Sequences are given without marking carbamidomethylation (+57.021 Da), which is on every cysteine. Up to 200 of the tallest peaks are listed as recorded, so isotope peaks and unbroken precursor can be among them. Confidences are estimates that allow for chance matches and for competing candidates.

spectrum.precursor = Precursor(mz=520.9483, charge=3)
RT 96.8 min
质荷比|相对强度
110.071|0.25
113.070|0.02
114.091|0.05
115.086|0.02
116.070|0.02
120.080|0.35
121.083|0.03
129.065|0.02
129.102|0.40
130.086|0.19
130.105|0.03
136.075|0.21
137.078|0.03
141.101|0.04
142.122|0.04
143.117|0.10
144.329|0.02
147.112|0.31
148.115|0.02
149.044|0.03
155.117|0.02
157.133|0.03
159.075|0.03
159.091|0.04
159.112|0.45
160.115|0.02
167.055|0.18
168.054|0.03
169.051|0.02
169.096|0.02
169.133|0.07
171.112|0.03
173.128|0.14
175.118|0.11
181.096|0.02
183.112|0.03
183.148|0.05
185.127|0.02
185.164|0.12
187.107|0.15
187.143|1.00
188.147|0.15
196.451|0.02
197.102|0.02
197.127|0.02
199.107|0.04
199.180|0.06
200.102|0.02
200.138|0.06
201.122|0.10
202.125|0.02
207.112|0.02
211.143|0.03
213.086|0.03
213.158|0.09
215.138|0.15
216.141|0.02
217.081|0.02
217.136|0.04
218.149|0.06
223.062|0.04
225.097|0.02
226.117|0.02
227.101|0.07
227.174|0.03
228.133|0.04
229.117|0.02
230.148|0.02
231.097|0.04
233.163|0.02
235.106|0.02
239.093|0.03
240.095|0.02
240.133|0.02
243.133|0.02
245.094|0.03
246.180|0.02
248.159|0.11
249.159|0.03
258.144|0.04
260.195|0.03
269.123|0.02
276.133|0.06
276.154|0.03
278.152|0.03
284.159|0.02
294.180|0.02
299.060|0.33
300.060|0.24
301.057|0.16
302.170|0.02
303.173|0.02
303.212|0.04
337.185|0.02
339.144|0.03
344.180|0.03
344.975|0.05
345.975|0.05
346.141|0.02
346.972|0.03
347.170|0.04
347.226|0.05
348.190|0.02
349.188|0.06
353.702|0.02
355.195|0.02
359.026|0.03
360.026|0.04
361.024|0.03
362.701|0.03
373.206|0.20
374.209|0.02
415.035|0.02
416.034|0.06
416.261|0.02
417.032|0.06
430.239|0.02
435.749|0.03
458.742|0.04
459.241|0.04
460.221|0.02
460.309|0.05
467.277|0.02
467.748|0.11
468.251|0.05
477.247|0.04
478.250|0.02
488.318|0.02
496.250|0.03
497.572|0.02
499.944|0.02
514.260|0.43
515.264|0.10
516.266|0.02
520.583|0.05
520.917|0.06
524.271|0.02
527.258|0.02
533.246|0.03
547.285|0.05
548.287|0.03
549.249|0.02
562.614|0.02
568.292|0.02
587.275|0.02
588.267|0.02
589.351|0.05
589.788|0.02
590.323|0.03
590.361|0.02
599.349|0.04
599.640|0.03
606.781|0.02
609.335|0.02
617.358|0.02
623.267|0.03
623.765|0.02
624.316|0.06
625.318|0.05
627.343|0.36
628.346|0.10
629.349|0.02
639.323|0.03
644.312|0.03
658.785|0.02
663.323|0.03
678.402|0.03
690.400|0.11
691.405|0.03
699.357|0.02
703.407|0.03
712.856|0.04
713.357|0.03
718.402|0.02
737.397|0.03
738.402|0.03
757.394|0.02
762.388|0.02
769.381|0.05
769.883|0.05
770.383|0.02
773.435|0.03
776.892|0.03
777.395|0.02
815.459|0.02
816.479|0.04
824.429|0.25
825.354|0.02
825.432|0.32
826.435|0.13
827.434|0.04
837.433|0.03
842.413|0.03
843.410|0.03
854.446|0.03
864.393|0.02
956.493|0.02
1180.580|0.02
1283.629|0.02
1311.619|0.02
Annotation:
y2-NH3(2+): 116.070
y1-H2O: 129.102
y1-NH3: 130.086
y1-H2O+i: 130.105
y1: 147.112
y1+i: 148.115
y2-H2O: 230.148
y2: 248.159
b2-NH3: 269.123
internal TEI: 344.180
internal PM[Oxidation]T: 346.141
y3: 347.226
b6(2+): 362.701
y8-CH4SO(2+): 435.749
y8-H2O(2+): 458.742
y8-H2O(2+)+i: 459.241
y4: 460.309
y8(2+): 467.748
y8(2+)+i: 468.251
b4-H2O: 496.250
b4: 514.260
b4+i: 515.264
b4+2i: 516.266
internal PM[Oxidation]TEI: 588.267
y5: 589.351
a5: 599.349
b5-H2O: 609.335
b5: 627.343
b5+i: 628.346
b5+2i: 629.349
y6: 690.400
y6+i: 691.405
y7-CH4SO: 773.435
y7: 837.433
Possible identities:
- ERLDLPM[Oxidation]TEIVTK	99%
Formula: C67H117N17O23S; Mass error: +0.1 ppm; Share of listed intensity explained: 24%; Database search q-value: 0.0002; Protein: E1 ubiquitin-activating enzyme (uba1, A0A671UQN0); Species: Sparus aurata; Measured neutral mass: 1559.823 Da; Residues whose order the peaks leave open: E1-D4
Probably co-isolated: TISLFQAMK, charge 2, m/z 519.79; its peaks: b2 215.138, y2 278.152, b3 302.170, y3 349.188, y4 477.247, y5 624.316, y6 737.397, y7 824.429

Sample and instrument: Species: Sparus aurata. Recorded for this sample: material: skin mucus; treatment: hypoxia. The proteins were cleaved with trypsin. Data were collected on Q Exactive.